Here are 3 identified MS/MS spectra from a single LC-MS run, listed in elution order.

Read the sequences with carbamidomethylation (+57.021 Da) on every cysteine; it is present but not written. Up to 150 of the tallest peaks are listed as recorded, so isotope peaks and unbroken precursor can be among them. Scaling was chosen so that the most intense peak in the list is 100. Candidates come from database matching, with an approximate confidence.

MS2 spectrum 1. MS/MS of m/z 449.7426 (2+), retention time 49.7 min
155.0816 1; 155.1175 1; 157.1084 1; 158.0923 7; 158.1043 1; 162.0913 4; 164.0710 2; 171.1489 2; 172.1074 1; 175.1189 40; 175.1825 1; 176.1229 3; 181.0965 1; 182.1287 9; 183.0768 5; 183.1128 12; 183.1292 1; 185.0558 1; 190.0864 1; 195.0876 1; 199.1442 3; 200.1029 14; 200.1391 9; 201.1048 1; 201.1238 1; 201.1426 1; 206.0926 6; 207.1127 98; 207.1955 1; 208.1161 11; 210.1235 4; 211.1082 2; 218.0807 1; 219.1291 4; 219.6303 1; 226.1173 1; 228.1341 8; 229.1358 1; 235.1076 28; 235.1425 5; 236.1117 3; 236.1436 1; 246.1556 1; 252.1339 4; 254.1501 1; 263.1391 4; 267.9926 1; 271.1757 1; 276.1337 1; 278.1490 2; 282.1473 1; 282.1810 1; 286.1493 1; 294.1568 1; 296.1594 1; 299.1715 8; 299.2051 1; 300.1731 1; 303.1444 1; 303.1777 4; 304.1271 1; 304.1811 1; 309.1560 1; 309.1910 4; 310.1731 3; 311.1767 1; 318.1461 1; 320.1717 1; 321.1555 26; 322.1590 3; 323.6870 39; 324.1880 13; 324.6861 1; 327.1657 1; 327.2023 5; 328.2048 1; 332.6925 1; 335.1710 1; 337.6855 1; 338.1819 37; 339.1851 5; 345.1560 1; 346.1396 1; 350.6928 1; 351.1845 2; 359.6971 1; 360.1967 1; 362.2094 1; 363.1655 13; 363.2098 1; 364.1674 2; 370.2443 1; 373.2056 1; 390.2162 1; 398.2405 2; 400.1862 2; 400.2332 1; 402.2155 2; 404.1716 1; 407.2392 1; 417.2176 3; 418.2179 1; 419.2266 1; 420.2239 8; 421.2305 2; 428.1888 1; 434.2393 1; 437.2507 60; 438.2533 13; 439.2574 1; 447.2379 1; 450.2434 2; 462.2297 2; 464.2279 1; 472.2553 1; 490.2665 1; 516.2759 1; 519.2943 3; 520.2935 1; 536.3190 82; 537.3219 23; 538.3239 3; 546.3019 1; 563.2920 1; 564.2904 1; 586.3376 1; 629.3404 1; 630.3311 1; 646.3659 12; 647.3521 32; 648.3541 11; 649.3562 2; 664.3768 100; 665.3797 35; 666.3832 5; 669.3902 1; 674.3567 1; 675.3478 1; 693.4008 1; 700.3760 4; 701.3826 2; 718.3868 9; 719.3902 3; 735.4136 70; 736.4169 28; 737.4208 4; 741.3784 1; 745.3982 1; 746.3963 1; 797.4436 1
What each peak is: 175.1189 -> y1 +R, 338.1819 -> y2 +Y, 437.2507 -> y3 +V, 536.3190 -> y4 +V, 664.3768 -> y5 +Q, 332.6925 -> y5(2+), 735.4136 -> y6 +A, 235.1076 -> b2 +YA, 363.1655 -> b3 +Q, 462.2297 -> b4 +V, 157.1084 -> y1-18, 158.0923 -> y1-17, 320.1717 -> y2-18, 321.1555 -> y2-17, 420.2239 -> y3-17, 519.2943 -> y4-17, 647.3521 -> y5-17, 718.3868 -> y6-17, 359.6971 -> y6-17(2+), 345.1560 -> b3-18, 346.1396 -> b3-17, 207.1127 -> a2, 335.1710 -> a3, 434.2393 -> a4, 171.1489 -> internal VV-28, 172.1074 -> internal AQ-28, 199.1442 -> internal VV, 200.1029 -> internal AQ, 200.1391 -> internal QV-28, 228.1341 -> internal QV, 235.1425 -> internal VY-28, 263.1391 -> internal VY, 299.1715 -> internal AQV, 327.2023 -> internal QVV, 362.2094 -> internal VVY, 398.2405 -> internal AQVV, 490.2665 -> internal QVVY, 176.1229 -> y1 13C, 201.1048 -> internal AQ 13C, 201.1426 -> internal QV-28 13C, 208.1161 -> a2 13C, 229.1358 -> internal QV 13C, 236.1117 -> b2 13C, 236.1436 -> internal VY-28 13C, 300.1731 -> internal AQV 13C, 322.1590 -> y2-17 13C, 328.2048 -> internal QVV 13C, 339.1851 -> y2 13C, 360.1967 -> y6-17(2+) 13C, 364.1674 -> b3 13C, 421.2305 -> y3-17 13C, 438.2533 -> y3 13C, 439.2574 -> y3 13C2, 520.2935 -> y4-17 13C, 537.3219 -> y4 13C, 538.3239 -> y4 13C2, 648.3541 -> y5-17 13C, 649.3562 -> y5-17 13C2, 665.3797 -> y5 13C, 666.3832 -> y5 13C2, 719.3902 -> y6-17 13C, 736.4169 -> y6 13C, 737.4208 -> y6 13C2
Rank 1: YAQVVYR [almost certain, 99%]
Modified residues: none; Matched intensity: 82%

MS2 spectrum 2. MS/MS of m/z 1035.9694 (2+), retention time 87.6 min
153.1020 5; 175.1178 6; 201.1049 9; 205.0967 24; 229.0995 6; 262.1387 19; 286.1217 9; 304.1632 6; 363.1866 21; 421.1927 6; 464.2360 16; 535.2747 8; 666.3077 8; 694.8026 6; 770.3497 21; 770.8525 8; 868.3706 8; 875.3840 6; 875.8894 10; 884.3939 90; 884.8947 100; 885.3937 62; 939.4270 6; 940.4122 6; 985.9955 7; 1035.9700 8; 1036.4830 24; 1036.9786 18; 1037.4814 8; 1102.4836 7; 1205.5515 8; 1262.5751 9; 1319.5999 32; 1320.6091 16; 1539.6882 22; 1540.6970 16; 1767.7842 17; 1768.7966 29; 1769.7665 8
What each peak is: 262.1387 -> y2 +DK, 363.1866 -> y3 +T, 464.2360 -> y4 +T, 535.2747 -> y5 +A, 666.3077 -> y6 +M, 1205.5515 -> y11, 1262.5751 -> y12 +G, 1319.5999 -> y13 +G, 1539.6882 -> y15 +GY, 770.3497 -> y15(2+), 1767.7842 -> y17 +PM, 884.3939 -> y17(2+), 205.0967 -> b2 +FG, 304.1632 -> b3 +V, 875.3840 -> y17-18(2+), 875.8894 -> y17-17(2+), 1035.9700 -> precursor(2+), 201.1049 -> internal PM-28, 229.0995 -> internal PM, 286.1217 -> internal PMG, 770.8525 -> y15(2+) 13C, 884.8947 -> y17(2+) 13C, 885.3937 -> y17(2+) 13C2, 1320.6091 -> y13 13C, 1540.6970 -> y15 13C, 1768.7966 -> y17 13C
Rank 1: FGVPMGYGGPHAAYMATTDK [almost certain, 99%]
Modified residues: none; Matched intensity: 83%

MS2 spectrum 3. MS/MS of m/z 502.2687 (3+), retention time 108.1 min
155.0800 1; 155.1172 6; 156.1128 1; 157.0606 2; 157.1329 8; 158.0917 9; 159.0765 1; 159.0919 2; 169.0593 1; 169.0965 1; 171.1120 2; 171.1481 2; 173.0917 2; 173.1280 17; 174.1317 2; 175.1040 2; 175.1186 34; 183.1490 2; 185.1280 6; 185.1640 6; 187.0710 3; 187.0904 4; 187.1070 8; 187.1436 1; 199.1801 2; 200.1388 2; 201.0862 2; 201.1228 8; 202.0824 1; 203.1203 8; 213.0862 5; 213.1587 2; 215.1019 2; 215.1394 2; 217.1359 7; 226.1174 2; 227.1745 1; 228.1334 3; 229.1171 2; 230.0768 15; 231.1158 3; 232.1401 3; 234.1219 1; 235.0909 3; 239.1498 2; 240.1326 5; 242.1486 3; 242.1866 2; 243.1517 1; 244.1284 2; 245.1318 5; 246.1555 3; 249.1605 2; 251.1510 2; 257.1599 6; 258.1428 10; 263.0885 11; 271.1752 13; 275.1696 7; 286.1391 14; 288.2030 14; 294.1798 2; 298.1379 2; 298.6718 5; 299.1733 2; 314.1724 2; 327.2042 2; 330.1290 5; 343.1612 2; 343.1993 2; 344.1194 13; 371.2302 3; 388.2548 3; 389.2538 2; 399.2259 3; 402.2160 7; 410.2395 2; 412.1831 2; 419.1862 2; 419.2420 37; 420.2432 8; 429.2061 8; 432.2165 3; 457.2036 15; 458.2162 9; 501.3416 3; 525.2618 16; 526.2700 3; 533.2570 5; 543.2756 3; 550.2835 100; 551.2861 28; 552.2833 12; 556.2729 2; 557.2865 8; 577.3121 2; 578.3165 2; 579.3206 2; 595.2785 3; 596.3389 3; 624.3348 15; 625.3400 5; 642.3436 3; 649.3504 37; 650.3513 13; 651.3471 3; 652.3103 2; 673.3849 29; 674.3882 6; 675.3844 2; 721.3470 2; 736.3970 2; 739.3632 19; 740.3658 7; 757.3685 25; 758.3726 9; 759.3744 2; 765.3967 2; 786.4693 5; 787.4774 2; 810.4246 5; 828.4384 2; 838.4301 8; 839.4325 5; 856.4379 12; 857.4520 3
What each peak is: 175.1186 -> y1 +R, 288.2030 -> y2 +L, 419.2420 -> y3 +M, 550.2835 -> y4 +M, 649.3504 -> y5 +V, 187.0710 -> b2 +EG, 543.2756 -> b5 +LKD, 642.3436 -> b6 +V, 757.3685 -> b7 +D, 856.4379 -> b8 +V, 158.0917 -> y1-17, 271.1752 -> y2-17, 402.2160 -> y3-17, 533.2570 -> y4-17, 169.0593 -> b2-18, 410.2395 -> b4-18, 525.2618 -> b5-18, 624.3348 -> b6-18, 739.3632 -> b7-18, 838.4301 -> b8-18, 159.0765 -> a2, 828.4384 -> a8, 171.1120 -> internal GL, 187.1070 -> internal DV-28, 203.1203 -> internal VM-28, 215.1019 -> internal DV, 217.1359 -> internal ML-28, 231.1158 -> internal VM, 235.0909 -> internal MM-28, 242.1866 -> internal LK, 244.1284 -> internal KD, 245.1318 -> internal ML, 263.0885 -> internal MM, 314.1724 -> internal VDV, 330.1290 -> internal DVD, 343.1993 -> internal KDV, 420.2432 -> y3 13C, 526.2700 -> b5-18 13C, 551.2861 -> y4 13C, 625.3400 -> b6-18 13C, 650.3513 -> y5 13C, 740.3658 -> b7-18 13C, 758.3726 -> b7 13C, 759.3744 -> b7 13C2, 839.4325 -> b8-18 13C
Rank 1: EGLKDVDVVMMLR [almost certain, 99%]
Modified residues: none; Matched intensity: 59%
Likely interfering peptide: NDNIVYIGDLIQK, charge 3, m/z 502.27; its peaks: 230.0768 -> b2, 275.1696 -> y2, 344.1194 -> b3, 388.2548 -> y3, 457.2036 -> b4, 501.3416 -> y4, 556.2729 -> b5, 673.3849 -> y6, 786.4693 -> y7

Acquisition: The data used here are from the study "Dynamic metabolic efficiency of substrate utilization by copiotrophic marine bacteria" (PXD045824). Species listed for the study: Alteromonas macleodii and Ruegeria pomeroyi DSS-3. Sample conditions: strain: DSS-3; material: cells; medium: acetate. Peptides were produced with trypsin as the protease. Acquisition instrument: Orbitrap Fusion.